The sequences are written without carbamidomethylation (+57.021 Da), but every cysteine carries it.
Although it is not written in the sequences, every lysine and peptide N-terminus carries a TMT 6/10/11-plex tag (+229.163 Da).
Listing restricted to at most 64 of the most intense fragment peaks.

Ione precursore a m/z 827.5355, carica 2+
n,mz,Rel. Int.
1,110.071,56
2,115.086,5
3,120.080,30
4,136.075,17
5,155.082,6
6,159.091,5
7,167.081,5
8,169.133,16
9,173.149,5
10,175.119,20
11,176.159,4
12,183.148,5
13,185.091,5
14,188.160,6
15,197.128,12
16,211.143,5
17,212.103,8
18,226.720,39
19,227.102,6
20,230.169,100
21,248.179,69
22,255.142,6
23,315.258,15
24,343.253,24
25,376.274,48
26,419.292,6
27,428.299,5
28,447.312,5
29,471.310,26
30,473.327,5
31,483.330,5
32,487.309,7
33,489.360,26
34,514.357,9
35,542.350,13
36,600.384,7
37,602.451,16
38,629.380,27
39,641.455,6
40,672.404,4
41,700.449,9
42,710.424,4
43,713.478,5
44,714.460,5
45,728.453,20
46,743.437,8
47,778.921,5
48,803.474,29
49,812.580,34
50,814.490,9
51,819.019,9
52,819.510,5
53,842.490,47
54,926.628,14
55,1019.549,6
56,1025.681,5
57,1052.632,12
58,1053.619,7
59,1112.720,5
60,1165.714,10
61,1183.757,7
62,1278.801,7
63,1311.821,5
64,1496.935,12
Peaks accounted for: y1 +K = 376.274, y2 +L = 489.360, y3 +L = 602.451, y5 +PL = 812.580, y6 +N = 926.628, y7 +V = 1025.681, y8 +S = 1112.720, y9 +A = 1183.757, y10 +Q = 1311.821, b1 +L = 343.253, b2 +Q = 471.310, b3 +A = 542.350, b4 +S = 629.380, b5 +V = 728.453, b6 +N = 842.490, b8 +PL = 1052.632, b9 +L = 1165.714, b10 +L = 1278.801, a1 = 315.258, a3 = 514.357, a5 = 700.449, a6 = 814.490, parent-NH3²⁺ = 819.019, intact tag = 230.169, parent-NH3²⁺ isotope = 819.510, b8 isotope = 1053.619
Match: LQASVNPLLLK
ID confidence: 99%
Next best: -
Monoisotopic mass: 1653.0595 Da
Mass error: -1.8 ppm
Explained intensity: 53%
Neutral mass: 1653.056 Da
Residues whose order the peaks leave open: P7-L8

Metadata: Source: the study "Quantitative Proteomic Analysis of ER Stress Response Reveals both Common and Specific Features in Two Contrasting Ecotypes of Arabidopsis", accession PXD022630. The sample comes from Arabidopsis thaliana. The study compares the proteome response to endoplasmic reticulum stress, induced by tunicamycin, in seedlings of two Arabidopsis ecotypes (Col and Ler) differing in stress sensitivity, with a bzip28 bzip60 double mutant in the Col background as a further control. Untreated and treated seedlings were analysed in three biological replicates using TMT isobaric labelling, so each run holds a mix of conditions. Sample details: material: whole seedlings. Cleaved with trypsin. Data were collected with HCD fragmentation on Q Exactive.